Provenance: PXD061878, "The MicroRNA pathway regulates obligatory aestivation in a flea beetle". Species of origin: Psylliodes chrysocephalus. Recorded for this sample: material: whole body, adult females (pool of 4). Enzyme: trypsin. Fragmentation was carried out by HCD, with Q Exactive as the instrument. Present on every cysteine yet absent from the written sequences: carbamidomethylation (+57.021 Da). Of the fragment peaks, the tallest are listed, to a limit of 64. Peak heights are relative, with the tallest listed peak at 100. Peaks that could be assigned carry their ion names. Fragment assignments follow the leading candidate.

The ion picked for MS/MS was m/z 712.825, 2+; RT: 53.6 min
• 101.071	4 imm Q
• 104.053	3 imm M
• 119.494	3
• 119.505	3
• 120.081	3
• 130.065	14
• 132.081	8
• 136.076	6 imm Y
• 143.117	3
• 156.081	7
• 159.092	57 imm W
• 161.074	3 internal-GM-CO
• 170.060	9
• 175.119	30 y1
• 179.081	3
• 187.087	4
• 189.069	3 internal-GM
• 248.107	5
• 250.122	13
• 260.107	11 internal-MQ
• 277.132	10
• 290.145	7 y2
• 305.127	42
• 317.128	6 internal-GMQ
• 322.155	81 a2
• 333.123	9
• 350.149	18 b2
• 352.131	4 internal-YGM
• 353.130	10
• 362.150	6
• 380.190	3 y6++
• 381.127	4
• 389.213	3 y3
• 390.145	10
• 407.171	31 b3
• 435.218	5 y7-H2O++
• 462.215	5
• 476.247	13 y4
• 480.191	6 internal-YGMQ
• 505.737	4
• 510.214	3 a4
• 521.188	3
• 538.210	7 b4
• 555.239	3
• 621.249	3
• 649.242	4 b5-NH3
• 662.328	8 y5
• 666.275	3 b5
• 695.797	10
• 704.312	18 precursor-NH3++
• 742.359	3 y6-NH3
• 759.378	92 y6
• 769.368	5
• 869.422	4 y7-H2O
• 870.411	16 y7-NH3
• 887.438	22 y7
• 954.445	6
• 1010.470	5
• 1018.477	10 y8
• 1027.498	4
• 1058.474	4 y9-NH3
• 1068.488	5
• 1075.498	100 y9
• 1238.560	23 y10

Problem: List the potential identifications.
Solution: WYGMQPWSVDR - confident, 99%